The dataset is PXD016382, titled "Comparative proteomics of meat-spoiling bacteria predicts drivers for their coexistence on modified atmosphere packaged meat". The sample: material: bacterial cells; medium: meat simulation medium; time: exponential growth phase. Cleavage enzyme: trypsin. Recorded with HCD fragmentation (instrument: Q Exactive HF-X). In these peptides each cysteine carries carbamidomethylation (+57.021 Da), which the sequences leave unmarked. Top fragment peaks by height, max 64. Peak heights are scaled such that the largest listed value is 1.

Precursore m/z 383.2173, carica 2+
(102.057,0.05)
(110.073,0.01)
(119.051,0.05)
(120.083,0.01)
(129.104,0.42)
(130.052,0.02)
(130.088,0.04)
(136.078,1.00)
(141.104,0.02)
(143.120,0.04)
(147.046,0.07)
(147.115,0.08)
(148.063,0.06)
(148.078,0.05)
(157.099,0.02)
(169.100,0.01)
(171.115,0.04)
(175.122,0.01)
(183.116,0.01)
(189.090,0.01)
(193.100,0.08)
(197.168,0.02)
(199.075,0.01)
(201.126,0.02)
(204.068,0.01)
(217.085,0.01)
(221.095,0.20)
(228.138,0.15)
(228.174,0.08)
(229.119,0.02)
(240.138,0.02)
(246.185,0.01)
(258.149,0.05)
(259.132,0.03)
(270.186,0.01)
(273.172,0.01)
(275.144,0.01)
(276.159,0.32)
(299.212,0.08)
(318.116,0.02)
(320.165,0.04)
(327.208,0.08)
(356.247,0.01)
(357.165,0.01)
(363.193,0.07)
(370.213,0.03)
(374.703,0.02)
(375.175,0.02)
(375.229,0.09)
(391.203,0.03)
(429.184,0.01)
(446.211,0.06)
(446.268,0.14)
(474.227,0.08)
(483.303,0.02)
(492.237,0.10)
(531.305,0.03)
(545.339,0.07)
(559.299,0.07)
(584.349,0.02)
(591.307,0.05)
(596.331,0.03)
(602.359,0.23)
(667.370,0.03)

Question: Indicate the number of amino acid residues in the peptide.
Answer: The peptide has 7 residues.

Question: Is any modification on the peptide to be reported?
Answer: No.

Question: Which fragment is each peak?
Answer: y1 +E (148.06); y2 +K (276.16); y3 +V (375.23); y4 +A (446.27); y5 +V (545.34); y5^2 (273.17); y6 +G (602.36); b2 +YG (221.10); b3 +V (320.17); b4 +A (391.20); y1-H2O (130.05); y2-H2O (258.15); y2-NH3 (259.13); y6-H2O (584.35); a2 (193.10); parent-NH3^2 (374.70); internal-GV-CO (129.10); internal-VA-CO (143.12); internal-GV (157.10); internal-VA (171.12); internal-GVA (228.14); internal-VK (228.17); internal-VAV (270.19); internal-AVK (299.21); internal-GVAV (327.21); Imm-E (102.06); Imm-Y (136.08)

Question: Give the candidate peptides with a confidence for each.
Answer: YGVAVKE 99%